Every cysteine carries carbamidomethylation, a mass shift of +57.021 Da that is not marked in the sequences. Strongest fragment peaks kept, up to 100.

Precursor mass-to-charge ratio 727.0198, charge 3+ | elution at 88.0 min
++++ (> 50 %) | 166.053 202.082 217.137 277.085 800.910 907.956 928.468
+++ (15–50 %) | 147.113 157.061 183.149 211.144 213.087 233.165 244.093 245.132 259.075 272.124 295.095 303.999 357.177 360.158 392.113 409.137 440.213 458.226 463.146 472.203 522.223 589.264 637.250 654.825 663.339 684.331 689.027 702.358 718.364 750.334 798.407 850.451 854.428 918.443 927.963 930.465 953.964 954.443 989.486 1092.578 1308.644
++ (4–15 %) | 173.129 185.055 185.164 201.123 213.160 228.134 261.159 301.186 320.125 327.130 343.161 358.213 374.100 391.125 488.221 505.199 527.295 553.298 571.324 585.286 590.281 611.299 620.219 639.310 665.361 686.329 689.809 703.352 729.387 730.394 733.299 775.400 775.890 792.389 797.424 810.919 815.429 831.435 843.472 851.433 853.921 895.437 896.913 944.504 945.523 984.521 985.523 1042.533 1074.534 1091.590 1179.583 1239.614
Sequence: SNYDVFQLEFRDGAYNIK (90%)
PTMs: none; Elemental formula: C99H143N25O31; Mass error: -0.3 ppm; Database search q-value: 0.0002; From protein: Fascin (FSCN1, Q3MHK9); Protein's organism: Bos taurus; Precursor neutral mass: 2178.038 Da
Peaks accounted for: y1 = 147.113, b2-NH3 = 185.055, b2 = 202.082, internal DGA = 244.093, b4-NH3 = 463.146, y11-NH3^2+ = 654.825, y11^2+ = 663.339, y6 = 665.361, y12-H2O^2+ = 718.364, y13-NH3^2+ = 792.389, y13^2+ = 800.910, y14^2+ = 850.451, y15^2+ = 907.956, y16^2+ = 989.486, y11-NH3 = 1308.644
Probably mixed in: MLDQTLLDLNEM[+15.9949] [z=2] - y1 = 166.053, b2 = 245.132, y2 = 295.095, b3 = 360.158, y3 = 409.137, y4 = 522.223, b5 = 589.264, y5 = 637.250, y6 = 750.334, b7 = 815.429, b8 = 930.465

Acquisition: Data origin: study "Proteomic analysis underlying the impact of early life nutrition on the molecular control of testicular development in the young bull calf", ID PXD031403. Biological source: Bos taurus. Conditions of this sample: material: testes parenchyma. Digestion was done with trypsin. Data were collected with HCD fragmentation on Q Exactive.